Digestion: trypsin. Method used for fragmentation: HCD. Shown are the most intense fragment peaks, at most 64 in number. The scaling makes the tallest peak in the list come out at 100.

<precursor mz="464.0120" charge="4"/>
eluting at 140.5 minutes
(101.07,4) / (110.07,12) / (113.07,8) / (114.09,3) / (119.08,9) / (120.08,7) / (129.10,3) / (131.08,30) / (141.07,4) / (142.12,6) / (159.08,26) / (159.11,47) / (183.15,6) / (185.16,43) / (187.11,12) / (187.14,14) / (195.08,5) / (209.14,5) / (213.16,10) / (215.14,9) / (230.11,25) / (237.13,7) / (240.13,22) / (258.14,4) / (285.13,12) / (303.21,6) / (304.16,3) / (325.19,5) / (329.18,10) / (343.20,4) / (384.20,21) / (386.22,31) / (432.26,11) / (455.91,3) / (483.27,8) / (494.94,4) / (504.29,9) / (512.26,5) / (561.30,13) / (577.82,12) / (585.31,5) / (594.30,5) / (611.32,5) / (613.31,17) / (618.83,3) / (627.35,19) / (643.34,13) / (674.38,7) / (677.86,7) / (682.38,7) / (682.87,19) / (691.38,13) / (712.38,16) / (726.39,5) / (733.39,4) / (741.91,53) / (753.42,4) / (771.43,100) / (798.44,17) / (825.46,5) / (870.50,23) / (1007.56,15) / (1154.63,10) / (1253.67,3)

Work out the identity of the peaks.
101.07 immonium Q; 110.07 immonium H; 120.08 immonium F; 129.10 y1-H2O; 131.08 a2; 141.07 b2-H2O; 159.08 b2; 159.11 internal-SV-CO; 185.16 internal-VI-CO; 187.11 internal-SV; 187.14 internal-IT-CO; 209.14 internal-HV-CO; 213.16 internal-VI; 215.14 internal-IT; 230.11 internal-TQ; 237.13 internal-HV; 240.13 b3-H2O; 258.14 b3; 285.13 internal-FH; 303.21 y2; 325.19 internal-ITQ-H2O; 329.18 y5-NH3²⁺; 343.20 internal-ITQ; 384.20 internal-VFH; 386.22 y6²⁺; 432.26 y3; 483.27 internal-VFHV; 494.94 y12³⁺; 504.29 y8²⁺; 512.26 internal-QVFH; 561.30 y4; 577.82 y9²⁺; 627.35 y10²⁺; 674.38 y5; 682.38 b7-NH3; 682.87 y11-NH3²⁺; 691.38 y11²⁺; 733.39 y12-NH3²⁺; 741.91 y12²⁺; 753.42 y6-H2O; 771.43 y6; 798.44 y13²⁺; 870.50 y7; 1007.56 y8; 1154.63 y9

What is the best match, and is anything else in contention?
ASVITQVFHVPLEERK (prob. 99%)